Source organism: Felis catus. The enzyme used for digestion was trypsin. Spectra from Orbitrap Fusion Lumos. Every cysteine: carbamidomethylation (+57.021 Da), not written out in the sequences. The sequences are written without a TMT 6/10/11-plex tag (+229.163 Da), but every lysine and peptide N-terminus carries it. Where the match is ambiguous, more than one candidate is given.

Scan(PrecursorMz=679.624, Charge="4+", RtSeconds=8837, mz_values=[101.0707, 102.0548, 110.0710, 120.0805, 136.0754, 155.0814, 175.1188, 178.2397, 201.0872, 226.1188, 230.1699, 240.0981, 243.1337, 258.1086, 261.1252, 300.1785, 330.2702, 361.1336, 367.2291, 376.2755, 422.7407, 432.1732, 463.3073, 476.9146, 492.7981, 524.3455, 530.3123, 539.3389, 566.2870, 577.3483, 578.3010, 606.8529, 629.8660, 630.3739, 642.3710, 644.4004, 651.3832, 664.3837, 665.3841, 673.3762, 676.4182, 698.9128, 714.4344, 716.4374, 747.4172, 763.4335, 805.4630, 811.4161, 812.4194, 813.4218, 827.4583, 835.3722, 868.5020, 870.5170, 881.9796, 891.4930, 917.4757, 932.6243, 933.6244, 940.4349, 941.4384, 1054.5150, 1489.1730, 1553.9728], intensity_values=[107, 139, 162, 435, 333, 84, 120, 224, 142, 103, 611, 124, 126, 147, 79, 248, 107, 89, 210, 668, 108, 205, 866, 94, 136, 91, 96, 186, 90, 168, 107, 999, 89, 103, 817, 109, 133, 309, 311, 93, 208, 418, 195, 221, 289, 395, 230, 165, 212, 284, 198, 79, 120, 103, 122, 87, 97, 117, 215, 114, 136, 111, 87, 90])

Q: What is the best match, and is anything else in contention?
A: RTPMGIVLDALEQQEENVSK [very strong]

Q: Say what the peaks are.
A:
- immonium Q, 101.0707
- immonium E, 102.0548
- tag ion, 230.1699
- y(1), 376.2755
- y(2), 463.3073
- b(7) 2+, 492.7981
- b(9) 2+, 606.8529
- b(10) 2+, 642.3710
- y(4), 676.4182
- b(11) 2+, 698.9128
- b(12) 2+, 763.4335
- y(5), 805.4630
- b(13) 2+, 827.4583
- b(14) 2+, 891.4930
- y(6)-NH3, 917.4757

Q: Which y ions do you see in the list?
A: y1, y2, y4 and y5.

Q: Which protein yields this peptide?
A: PRA1 family protein (ARL6IP5, A0ABI7W5B2), residues 159 to 178.